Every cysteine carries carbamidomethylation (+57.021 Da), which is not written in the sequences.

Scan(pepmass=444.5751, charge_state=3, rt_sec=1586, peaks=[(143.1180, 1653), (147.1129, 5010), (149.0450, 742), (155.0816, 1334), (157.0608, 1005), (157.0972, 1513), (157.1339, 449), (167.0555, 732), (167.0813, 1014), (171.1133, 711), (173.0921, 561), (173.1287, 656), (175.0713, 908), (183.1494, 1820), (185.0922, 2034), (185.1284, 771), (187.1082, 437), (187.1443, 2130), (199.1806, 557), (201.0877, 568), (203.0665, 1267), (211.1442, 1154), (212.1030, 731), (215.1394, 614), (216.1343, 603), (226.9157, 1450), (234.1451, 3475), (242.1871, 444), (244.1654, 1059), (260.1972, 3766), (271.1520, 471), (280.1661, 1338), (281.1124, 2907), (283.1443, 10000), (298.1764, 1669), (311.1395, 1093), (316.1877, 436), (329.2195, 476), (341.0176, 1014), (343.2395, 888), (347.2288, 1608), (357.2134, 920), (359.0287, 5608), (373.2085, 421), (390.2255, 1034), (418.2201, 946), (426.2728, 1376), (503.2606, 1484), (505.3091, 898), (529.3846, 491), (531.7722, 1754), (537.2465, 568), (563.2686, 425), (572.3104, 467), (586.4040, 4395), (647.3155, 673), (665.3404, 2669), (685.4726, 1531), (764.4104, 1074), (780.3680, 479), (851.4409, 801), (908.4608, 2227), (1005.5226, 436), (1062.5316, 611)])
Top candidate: VGIGPGSVCTTRK (confidence 99%)
Modified residues: only the fixed ones
Elemental formula: C55H98N18O18S
Measured neutral mass: 1330.703 Da
Order not shown by the fragments: V1-G2, T10-R12
Annotation: 147.1129 y1, 505.3091 y4, 665.3404 y5, 764.4104 y6, 851.4409 y7, 908.4608 y8, 1005.5226 y9, 503.2606 y9^2+, 1062.5316 y10, 531.7722 y10^2+, 157.0972 b2, 242.1871 a3, 212.1030 int GPG

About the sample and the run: The digestion used trypsin. Tandem mass spectra were obtained on Orbitrap Exploris 480 by means of HCD fragmentation.